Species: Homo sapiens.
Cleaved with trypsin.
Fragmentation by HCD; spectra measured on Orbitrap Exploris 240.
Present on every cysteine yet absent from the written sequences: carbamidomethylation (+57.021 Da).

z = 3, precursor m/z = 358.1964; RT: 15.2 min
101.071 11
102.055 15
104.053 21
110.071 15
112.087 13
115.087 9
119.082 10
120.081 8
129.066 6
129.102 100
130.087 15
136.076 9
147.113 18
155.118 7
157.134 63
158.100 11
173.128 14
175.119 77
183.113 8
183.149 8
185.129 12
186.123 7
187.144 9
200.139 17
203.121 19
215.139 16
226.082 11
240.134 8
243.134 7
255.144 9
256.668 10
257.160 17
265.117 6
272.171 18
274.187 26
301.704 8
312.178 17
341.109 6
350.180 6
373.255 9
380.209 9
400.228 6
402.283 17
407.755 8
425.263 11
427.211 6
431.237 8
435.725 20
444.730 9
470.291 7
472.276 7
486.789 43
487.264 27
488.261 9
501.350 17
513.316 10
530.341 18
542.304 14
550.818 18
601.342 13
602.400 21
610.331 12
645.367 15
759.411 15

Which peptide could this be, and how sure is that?
ALENDQKVR (almost certain, 99%)

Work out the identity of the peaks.
101.071: immonium Q; 102.055: immonium E; 112.087: immonium R-17; 157.134: a2; 175.119: y1; 185.129: b2; 257.160: y2-17; 274.187: y2; 380.209: y6^2; 402.283: y3; 435.725: y7-18^2; 444.730: y7^2; 513.316: y4-17; 530.341: y4; 645.367: y5; 759.411: y6